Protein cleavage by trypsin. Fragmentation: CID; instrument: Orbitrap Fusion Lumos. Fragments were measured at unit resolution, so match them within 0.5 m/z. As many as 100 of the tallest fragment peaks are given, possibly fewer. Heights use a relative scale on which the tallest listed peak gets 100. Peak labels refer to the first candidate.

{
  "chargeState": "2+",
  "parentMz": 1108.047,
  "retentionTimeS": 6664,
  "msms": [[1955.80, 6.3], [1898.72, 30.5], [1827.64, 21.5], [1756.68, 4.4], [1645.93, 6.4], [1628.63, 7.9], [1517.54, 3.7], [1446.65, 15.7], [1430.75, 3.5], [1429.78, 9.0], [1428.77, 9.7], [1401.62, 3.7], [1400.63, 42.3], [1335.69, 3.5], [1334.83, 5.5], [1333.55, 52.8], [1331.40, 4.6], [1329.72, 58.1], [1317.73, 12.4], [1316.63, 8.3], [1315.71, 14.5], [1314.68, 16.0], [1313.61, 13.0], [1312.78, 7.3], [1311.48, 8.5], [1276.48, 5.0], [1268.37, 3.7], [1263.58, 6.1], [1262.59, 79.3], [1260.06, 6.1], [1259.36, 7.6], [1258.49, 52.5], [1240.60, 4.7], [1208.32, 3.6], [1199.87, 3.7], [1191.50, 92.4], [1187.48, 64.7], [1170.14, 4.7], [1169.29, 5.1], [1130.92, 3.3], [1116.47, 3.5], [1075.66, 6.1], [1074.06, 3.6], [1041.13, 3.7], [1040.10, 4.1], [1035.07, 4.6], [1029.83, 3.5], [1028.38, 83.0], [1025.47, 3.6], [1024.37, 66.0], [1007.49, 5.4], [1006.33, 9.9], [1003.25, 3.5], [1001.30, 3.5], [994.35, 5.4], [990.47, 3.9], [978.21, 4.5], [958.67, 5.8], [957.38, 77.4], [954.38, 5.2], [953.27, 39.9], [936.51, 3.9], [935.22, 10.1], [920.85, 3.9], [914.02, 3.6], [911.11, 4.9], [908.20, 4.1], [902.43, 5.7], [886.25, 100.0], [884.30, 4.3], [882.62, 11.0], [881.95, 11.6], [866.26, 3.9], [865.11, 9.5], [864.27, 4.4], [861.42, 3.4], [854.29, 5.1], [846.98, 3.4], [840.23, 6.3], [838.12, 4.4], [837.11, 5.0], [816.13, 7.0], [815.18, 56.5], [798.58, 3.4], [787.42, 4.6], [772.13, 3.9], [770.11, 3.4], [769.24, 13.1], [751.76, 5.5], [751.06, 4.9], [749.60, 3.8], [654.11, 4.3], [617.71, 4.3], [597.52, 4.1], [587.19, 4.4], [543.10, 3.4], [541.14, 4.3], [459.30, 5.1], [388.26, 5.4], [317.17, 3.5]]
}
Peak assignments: 317.17 y3, 388.26 y4, 459.30 y5, 587.19 y6, 769.24 b6, 770.11 b6 isotope, 815.18 y7, 816.13 y7 isotope, 854.29 a7, 864.27 b7-H2O, 886.25 y8, 935.22 b8-H2O, 953.27 b8, 954.38 b8 isotope, 957.38 y9, 1006.33 b9-H2O, 1024.37 b9, 1025.47 b9 isotope, 1028.38 y10, 1187.48 b10, 1191.50 y11, 1240.60 b11-H2O, 1258.49 b11, 1259.36 b11 isotope, 1262.59 y12, 1263.58 y12 isotope, 1311.48 b12-H2O, 1329.72 b12, 1333.55 y13, 1400.63 b13, 1401.62 b13 isotope, 1446.65 y14, 1628.63 b14, 1756.68 b15, 1827.64 b16, 1898.72 b17, 1955.80 b18
Peptide call: DILC[Nethylmaleimide]QALAAYAAAC[Nethylmaleimide]QAAGIK
Reliability: 99%
Theoretical neutral mass: 2214.0813 Da | Matched intensity: 75% | Bonds covered: 13 of 19 | From protein: Mucin-2 (Fcgbp, E9Q9C6) | Neutral mass: 2214.079 Da | Residues the ladder does not order: D1-A6, I19-K20